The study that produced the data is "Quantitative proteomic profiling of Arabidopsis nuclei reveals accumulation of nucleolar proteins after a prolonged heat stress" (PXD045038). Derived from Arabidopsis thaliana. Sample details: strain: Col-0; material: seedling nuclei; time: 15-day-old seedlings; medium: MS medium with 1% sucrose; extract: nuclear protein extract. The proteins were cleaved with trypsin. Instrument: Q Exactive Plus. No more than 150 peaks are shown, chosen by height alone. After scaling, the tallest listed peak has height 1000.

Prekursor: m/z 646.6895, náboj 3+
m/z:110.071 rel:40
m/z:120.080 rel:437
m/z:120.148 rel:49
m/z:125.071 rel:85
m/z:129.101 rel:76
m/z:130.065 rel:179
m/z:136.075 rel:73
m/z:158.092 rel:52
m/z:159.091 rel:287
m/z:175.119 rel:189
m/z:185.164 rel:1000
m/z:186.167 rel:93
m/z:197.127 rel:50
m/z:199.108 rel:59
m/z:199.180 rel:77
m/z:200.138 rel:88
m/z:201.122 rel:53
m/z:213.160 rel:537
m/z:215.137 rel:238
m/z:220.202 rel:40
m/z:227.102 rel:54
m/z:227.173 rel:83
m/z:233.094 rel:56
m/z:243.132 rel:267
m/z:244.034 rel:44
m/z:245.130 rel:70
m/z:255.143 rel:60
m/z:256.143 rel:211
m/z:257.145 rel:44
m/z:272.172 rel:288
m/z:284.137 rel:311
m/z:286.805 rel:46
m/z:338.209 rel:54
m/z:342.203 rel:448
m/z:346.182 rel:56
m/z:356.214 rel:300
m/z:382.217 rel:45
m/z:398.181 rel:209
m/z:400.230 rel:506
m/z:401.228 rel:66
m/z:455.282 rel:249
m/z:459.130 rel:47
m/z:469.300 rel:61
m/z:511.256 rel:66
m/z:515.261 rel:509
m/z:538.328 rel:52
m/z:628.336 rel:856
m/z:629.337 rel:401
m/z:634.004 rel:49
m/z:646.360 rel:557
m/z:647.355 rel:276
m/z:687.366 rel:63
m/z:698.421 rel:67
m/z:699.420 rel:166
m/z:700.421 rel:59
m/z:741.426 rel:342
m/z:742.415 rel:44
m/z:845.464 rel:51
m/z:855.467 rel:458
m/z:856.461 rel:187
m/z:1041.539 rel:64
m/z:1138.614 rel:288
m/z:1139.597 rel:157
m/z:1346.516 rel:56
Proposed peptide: VIEILMTPWNIIDQPR, secure
Modified residues: none
Theoretical neutral mass: 1937.0445 Da
Matched intensity: 65%
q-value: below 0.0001
Fragment ions: y1 175.119 | y2 272.172 | y3 400.230 | y4 515.261 | y5 628.336 | y6 741.426 | y7 855.467 | y8 1041.539 | b2 213.160 | b3 342.203 | b4 455.282 | y1-NH3 158.092 | y2-NH3 255.143 | y3-H2O 382.217 | a2 185.164 | internal-TP 199.108 | internal-IL-CO 199.180 | internal-IL 227.173 | internal-MT 233.094 | internal-IE 243.132 | internal-LM 245.130 | internal-PW-CO 256.143 | internal-PW 284.137 | internal-LMT 346.182 | internal-PWN 398.181 | internal-IEIL 469.300 | imm W 159.091 | a2 M+1 186.167 | internal-PW-CO M+1 257.145 | y5 M+1 629.337